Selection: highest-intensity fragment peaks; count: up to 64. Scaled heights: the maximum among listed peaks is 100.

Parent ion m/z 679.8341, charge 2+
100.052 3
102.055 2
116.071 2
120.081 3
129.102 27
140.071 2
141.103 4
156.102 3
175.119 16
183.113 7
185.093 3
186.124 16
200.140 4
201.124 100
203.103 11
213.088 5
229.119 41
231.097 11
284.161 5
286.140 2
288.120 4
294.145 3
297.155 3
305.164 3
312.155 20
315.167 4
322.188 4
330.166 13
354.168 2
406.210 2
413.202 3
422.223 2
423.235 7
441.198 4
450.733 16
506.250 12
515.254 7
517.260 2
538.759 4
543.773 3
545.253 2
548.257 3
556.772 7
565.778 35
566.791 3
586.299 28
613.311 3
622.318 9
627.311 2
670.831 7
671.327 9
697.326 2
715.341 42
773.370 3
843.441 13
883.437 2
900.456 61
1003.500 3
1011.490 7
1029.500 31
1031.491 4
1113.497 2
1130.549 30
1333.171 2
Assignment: DLTEGKEYTFR 99%
Modifications: none
Molecular formula: C60H91N15O21
Calculated monoisotopic mass: 1357.6514 Da
Precursor error: +1.7 ppm
Share of listed intensity explained: 86%
Backbone bonds with an ion: 10 of 10
Measured neutral mass: 1357.654 Da
Order not shown by the fragments: none
What each peak is:
102.06	imm(E)
120.08	imm(F)
175.12	y1
186.12	int. GK
201.12	a2
203.10	int. TE-CO
213.09	int. TE-H2O
229.12	b2
231.10	int. TE
288.12	int. TEG
297.16	int. EGK-H2O
305.16	y2-NH3
312.16	b3-H2O
315.17	int. EGK
322.19	y2
330.17	b3
406.21	y3-NH3
422.22	y6^2+
423.24	y3
441.20	b4-H2O
450.73	y7^2+
506.25	y8-H2O^2+
515.25	y8^2+
556.77	y9-H2O^2+
565.78	y9^2+
586.30	y4
613.31	y10-H2O^2+
622.32	y10^2+
670.83	precursor-H2O^2+
671.33	precursor-H2O^2+ iso1
697.33	y5-H2O
715.34	y5
773.37	b7
843.44	y6
883.44	y7-NH3
900.46	y7
1011.49	y8-H2O
1029.50	y8
1130.55	y9

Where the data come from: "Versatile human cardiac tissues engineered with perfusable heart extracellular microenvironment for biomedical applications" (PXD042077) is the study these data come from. In terms of species, the sample is from Sus scrofa domesticus. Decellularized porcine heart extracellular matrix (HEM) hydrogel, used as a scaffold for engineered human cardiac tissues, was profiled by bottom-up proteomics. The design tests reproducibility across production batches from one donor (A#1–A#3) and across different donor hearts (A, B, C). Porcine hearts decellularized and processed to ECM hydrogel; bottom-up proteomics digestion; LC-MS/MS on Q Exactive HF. Sample conditions: material: decellularized heart extracellular matrix hydrogel. Protease used: trypsin. Tandem mass spectra were obtained on Q Exactive HF by means of HCD fragmentation.